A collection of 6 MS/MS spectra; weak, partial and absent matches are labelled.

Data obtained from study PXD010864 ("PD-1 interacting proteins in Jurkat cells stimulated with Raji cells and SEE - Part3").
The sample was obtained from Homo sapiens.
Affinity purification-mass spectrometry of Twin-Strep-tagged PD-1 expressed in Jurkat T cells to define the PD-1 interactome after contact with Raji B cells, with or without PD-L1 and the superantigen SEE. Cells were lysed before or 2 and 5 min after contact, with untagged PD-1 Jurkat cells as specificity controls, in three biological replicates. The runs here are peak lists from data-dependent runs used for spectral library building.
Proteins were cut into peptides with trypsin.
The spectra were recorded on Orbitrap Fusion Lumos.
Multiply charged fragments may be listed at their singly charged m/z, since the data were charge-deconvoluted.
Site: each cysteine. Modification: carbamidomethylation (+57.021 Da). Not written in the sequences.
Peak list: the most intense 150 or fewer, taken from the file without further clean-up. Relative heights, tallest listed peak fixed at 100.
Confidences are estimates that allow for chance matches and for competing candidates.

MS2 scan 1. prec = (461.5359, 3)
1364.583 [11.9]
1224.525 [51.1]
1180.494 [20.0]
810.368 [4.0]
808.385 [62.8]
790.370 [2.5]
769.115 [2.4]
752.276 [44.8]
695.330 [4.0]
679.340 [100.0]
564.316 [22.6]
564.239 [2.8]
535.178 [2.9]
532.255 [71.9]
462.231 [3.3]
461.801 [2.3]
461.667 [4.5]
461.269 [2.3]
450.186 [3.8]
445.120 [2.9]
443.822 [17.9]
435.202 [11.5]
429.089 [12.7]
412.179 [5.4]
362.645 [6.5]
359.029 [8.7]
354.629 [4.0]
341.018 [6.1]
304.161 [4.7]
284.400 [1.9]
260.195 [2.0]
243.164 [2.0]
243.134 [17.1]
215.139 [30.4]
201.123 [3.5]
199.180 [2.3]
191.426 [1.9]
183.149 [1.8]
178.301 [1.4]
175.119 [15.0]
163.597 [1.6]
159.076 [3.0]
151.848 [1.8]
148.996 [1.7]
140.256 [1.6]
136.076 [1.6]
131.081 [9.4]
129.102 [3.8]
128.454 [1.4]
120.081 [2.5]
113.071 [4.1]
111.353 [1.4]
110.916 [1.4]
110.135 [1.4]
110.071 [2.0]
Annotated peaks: 131.081 a2, 159.076 b2, 175.119 y1, 304.161 y2, 435.202 y3, 450.186 y7^2+, 532.255 y4, 564.239 y9^2+, 752.276 b7, 1224.525 y10
Hits:
#1 GTPLDTEVPMER with a calcium ion in place of two protons (+37.947 Da) (unlocalised) - strong
Protein: Pyruvate carboxylase, mitochondrial (PC, P11498)
Protein's organism: Homo sapiens

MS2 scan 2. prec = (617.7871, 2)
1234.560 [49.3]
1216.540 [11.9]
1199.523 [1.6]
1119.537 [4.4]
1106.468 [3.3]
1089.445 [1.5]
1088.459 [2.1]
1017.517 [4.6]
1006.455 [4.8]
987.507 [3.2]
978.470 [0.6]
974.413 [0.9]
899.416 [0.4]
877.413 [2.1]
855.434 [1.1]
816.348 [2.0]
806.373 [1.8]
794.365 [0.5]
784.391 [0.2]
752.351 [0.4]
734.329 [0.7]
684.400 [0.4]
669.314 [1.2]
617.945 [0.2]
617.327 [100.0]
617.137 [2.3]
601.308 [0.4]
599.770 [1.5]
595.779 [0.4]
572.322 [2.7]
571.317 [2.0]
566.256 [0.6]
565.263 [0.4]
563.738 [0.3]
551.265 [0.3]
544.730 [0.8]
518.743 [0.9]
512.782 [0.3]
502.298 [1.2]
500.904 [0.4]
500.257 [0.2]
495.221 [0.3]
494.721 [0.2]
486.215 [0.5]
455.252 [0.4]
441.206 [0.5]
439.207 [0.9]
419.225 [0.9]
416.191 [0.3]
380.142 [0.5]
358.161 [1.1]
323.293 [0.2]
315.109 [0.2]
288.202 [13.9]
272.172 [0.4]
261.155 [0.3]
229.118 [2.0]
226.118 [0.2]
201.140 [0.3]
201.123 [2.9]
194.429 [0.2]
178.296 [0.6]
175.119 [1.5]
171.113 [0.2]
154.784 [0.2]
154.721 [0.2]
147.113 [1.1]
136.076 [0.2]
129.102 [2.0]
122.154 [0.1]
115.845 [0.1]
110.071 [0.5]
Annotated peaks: 110.071 H immonium, 129.102 y1-H2O, 147.113 y1, 201.123 a2, 229.118 b2, 261.155 y2, 358.161 b3, 419.225 y4, 439.207 y8^2+, 494.721 y9-H2O^2+, 495.221 y9-NH3^2+, 544.730 b10^2+, 551.265 y10-H2O^2+, 566.256 b5, 669.314 y6, 806.373 y7, 816.348 b7, 877.413 y8, 974.413 b9, 1006.455 y9, 1088.459 b10, 1119.537 y10, 1234.560 prec
Hits:
#1 DLEAHIDSANK plus a sodium ion in place of a proton (+21.982 Da), site not determined - strong
Protein: Myosin-9 (MYH9, P35579)
Protein's organism: Homo sapiens

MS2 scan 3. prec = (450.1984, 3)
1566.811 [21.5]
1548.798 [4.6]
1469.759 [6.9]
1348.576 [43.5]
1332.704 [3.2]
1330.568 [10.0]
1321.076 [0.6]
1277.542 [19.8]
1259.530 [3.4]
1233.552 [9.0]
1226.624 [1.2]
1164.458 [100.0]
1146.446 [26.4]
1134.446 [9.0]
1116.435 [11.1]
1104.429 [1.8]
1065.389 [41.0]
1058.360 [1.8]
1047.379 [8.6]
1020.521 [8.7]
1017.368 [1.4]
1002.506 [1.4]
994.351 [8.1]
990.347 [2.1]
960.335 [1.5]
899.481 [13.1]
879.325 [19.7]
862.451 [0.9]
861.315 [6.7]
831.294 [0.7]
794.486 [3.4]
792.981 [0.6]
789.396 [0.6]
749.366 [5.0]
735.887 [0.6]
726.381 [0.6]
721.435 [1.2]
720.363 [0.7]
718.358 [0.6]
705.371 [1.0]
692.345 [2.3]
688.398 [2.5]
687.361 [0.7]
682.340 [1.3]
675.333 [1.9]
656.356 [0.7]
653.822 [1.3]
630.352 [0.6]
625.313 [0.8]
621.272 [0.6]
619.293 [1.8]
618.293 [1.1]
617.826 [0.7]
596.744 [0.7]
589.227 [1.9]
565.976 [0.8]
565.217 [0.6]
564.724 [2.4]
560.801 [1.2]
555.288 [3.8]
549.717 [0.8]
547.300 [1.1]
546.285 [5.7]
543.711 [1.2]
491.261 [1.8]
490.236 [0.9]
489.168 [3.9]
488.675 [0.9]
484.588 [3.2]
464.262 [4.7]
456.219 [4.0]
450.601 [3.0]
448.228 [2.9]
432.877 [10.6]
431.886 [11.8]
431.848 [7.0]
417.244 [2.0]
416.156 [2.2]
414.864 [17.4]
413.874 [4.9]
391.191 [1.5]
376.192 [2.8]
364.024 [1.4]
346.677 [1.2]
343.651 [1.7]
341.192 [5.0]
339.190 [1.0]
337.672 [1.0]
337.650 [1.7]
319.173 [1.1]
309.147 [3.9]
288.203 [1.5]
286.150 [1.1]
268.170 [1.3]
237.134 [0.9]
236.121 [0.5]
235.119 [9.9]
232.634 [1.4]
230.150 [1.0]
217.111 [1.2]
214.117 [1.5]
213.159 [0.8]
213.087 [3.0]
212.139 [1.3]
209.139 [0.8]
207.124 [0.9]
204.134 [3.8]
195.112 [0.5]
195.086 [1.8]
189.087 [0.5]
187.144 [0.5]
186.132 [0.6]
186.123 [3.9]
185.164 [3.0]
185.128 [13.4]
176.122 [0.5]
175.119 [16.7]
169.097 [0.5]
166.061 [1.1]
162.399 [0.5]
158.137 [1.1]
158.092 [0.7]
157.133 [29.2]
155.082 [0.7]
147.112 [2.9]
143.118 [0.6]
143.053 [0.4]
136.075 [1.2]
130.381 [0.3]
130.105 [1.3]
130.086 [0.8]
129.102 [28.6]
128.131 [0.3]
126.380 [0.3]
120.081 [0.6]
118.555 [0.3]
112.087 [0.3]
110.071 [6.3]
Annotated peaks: 110.071 H immonium, 112.087 R-NH3 immonium, 157.133 a2, 158.092 y1-NH3, 158.137 a2 iso1, 175.119 y1, 176.122 y1 iso1, 185.128 b2, 185.164 LV-CO internal, 186.132 b2 iso1, 207.124 HP-CO internal, 213.159 LV internal, 235.119 HP internal, 236.121 HP internal iso1, 286.150 y2-H2O, 391.191 y3, 488.675 y8-H2O^2+, 489.168 y8-NH3^2+, 861.315 y7-H2O, 879.325 y7, 994.351 y8, 1047.379 y9-H2O, 1065.389 y9, 1146.446 y10-H2O, 1164.458 y10, 1259.530 y11-H2O, 1277.542 y11, 1348.576 prec
Hits:
#1 ALVADSHPESER plus a calcium ion in place of two protons (+37.947 Da), site not determined - strong
Protein: Spectrin beta chain, non-erythrocytic 1 (SPTBN1, Q01082)
Protein's organism: Homo sapiens

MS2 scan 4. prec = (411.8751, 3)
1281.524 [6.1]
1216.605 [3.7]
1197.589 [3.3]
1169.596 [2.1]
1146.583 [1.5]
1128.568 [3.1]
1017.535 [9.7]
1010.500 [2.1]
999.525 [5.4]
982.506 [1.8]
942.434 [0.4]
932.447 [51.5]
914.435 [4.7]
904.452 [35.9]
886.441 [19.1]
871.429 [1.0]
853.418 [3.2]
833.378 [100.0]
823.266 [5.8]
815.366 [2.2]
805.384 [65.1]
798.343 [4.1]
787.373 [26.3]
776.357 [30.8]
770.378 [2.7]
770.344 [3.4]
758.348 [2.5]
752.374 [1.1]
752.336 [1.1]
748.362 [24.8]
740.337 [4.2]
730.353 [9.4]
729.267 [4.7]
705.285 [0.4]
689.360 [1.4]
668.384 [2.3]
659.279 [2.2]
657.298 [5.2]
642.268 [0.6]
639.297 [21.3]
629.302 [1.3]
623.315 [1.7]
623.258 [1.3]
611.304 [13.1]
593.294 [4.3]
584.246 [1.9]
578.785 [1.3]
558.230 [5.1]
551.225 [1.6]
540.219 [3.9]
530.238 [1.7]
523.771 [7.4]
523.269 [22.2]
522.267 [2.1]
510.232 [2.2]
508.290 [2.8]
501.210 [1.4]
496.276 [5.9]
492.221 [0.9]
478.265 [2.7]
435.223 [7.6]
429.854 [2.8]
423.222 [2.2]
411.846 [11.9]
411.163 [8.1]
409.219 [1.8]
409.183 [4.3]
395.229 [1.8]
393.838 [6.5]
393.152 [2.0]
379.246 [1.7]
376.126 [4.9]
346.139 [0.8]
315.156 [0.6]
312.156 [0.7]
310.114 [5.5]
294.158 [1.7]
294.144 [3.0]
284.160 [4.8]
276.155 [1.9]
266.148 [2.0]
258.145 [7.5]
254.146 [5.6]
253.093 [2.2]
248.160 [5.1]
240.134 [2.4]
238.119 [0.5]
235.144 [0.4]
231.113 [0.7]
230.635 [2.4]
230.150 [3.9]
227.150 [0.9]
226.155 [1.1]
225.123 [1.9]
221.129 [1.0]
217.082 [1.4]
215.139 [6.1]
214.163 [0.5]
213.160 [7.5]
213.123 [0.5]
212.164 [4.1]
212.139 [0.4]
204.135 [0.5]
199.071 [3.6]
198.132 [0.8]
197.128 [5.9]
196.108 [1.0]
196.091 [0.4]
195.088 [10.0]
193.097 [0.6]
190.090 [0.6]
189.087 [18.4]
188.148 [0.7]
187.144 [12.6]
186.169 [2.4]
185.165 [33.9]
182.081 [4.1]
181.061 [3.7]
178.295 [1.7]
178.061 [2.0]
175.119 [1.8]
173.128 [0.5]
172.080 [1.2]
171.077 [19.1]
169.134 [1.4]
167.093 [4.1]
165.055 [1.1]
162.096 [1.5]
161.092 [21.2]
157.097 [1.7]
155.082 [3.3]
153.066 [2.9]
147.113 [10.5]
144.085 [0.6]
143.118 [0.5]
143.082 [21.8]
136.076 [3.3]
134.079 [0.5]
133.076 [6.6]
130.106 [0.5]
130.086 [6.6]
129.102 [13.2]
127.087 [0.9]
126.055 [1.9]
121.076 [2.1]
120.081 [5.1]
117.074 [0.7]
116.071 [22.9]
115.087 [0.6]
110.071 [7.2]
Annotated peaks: no ion series assigned
Hits: unknown

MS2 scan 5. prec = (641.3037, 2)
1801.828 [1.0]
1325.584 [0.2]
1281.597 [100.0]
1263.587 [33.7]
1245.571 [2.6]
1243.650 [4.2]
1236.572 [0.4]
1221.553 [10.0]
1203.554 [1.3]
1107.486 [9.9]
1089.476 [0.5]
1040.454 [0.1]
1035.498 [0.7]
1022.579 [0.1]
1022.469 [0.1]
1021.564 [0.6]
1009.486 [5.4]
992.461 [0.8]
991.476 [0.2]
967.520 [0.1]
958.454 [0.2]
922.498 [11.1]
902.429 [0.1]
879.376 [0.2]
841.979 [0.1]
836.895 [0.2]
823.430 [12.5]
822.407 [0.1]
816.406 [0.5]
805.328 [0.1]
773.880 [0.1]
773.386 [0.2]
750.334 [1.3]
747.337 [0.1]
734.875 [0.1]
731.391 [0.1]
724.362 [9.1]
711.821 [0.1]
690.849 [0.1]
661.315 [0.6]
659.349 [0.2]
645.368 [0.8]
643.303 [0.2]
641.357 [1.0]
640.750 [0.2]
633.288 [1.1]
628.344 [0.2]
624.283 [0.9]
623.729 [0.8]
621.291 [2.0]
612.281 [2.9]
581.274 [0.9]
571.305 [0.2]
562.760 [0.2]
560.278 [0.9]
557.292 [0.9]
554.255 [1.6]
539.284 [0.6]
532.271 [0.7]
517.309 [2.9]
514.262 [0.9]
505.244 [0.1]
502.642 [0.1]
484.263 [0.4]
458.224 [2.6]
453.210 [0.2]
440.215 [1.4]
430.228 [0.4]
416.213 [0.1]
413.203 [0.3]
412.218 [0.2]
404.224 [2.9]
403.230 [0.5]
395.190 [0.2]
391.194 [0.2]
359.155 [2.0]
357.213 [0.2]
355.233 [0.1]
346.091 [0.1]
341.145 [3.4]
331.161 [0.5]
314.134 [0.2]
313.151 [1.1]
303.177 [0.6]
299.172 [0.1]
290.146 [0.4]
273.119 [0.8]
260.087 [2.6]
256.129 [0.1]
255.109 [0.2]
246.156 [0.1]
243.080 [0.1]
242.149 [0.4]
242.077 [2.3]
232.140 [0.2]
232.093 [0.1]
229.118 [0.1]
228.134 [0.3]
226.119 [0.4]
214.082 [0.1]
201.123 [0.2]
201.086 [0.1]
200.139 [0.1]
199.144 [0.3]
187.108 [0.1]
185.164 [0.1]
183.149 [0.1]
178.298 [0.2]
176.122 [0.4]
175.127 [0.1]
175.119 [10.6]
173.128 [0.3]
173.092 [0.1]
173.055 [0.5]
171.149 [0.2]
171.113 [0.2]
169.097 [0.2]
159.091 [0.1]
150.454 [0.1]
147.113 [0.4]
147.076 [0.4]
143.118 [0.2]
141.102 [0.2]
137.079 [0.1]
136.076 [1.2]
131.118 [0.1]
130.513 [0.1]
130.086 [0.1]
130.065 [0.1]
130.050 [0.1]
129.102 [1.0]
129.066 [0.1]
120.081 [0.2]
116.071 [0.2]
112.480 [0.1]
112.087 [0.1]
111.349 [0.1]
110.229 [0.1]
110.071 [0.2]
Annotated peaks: 112.087 R-NH3 immonium, 175.119 y1, 176.122 y1 iso1, 242.149 b2, 273.119 y2-NH3, 290.146 y2, 331.161 y5^2+, 355.233 b3, 403.230 y3, 514.262 y4-H2O, 532.271 y4, 621.291 b5, 643.303 y5-H2O, 661.315 y5, 750.334 b6, 879.376 b7, 992.461 b8, 1040.454 y8, 1089.476 b9-H2O, 1107.486 b9, 1281.597 prec
Hits:
#1 IQLVEEELDR plus a calcium ion in place of two protons (+37.947 Da), site not determined - very weak

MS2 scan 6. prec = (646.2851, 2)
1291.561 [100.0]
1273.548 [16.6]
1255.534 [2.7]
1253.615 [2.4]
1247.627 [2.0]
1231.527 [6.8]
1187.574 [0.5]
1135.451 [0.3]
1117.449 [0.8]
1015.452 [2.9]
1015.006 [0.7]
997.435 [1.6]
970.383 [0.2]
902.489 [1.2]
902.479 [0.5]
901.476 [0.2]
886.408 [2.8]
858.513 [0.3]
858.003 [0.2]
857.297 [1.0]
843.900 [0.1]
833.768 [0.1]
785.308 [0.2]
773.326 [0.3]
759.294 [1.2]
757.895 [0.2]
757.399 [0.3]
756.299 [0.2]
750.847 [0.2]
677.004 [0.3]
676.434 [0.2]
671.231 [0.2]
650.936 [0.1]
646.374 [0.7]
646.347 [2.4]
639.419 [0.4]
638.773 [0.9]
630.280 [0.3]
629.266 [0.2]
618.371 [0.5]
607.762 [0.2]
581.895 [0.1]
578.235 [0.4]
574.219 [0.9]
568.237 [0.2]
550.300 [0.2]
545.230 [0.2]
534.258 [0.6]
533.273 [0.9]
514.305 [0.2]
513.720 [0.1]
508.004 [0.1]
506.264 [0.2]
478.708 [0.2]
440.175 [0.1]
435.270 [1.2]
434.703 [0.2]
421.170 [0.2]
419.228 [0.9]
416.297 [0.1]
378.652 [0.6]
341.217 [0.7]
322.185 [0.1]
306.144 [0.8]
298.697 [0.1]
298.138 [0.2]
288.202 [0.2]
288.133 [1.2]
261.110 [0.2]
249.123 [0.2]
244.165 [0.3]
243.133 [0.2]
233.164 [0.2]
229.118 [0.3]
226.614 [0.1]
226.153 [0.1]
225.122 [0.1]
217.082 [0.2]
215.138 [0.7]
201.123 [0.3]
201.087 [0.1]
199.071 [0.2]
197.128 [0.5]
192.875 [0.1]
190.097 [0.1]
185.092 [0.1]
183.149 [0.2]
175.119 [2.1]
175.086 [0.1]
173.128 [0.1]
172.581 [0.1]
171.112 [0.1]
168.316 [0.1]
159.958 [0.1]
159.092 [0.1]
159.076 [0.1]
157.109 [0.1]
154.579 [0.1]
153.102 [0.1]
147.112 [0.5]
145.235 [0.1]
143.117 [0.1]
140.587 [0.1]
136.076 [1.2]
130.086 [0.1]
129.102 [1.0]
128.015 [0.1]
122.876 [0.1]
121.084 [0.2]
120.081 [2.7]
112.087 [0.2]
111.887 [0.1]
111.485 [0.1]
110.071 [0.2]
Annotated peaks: 112.087 R-NH3 immonium, 120.081 F immonium, 121.084 F immonium iso1, 157.109 y1-H2O, 175.119 y1, 249.123 a2, 322.185 y2, 378.652 y6-NH3^2+, 434.703 y7-H2O^2+, 435.270 y3, 756.299 y6-NH3, 773.326 y6, 857.297 b7, 886.408 y7, 970.383 b8, 997.435 y8-H2O, 1015.452 y8, 1117.449 b9, 1291.561 prec
Hits:
#1 FEELNADLFR with a calcium ion in place of two protons (+37.947 Da) (unlocalised) - weak